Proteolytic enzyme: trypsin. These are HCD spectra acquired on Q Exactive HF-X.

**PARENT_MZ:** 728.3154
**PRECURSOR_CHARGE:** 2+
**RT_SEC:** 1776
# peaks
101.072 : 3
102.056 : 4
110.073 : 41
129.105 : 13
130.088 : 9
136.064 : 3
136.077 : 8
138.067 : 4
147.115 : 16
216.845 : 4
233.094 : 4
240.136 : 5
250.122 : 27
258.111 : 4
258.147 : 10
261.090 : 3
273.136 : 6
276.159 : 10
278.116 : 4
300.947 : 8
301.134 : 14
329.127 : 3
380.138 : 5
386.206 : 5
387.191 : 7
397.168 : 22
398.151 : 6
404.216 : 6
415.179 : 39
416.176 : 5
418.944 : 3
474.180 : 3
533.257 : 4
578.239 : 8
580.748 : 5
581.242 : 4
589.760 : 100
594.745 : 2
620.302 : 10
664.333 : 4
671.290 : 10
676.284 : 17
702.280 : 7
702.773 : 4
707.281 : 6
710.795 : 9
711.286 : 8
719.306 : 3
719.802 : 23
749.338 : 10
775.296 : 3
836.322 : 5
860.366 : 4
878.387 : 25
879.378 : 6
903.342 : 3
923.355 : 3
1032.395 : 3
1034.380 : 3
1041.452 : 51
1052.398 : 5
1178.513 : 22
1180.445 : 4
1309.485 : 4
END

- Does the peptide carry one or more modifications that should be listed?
  No.

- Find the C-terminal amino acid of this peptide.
  Lysine [K].

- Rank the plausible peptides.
    NYHYEESEQEK 0.99

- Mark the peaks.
  y1	147.115
y2	276.159
y3	404.216
y4	533.257
y5	620.302
y6	749.338
y7	878.387
y8	1041.452
y9	1178.513
y9²⁺	589.760
y10²⁺	671.290
b2	278.116
b3	415.179
b4	578.239
b5	707.281
b6	836.322
b7	923.355
b8	1052.398
b9	1180.445
b10	1309.485
y1-H2O	129.105
y1-NH3	130.088
y2-H2O	258.147
y3-H2O	386.206
y3-NH3	387.191
y7-H2O	860.366
y9-H2O²⁺	580.748
y9-NH3²⁺	581.242
b2-NH3	261.090
b3-H2O	397.168
b3-NH3	398.151
b8-H2O	1034.380
a2	250.122
precursor-H2O²⁺	719.306
precursor-NH3²⁺	719.802
internal EQ	258.111
internal YH-CO	273.136
internal YH	301.134
Imm-Q	101.072
Imm-E	102.056
Imm-H	110.073
Imm-Y	136.077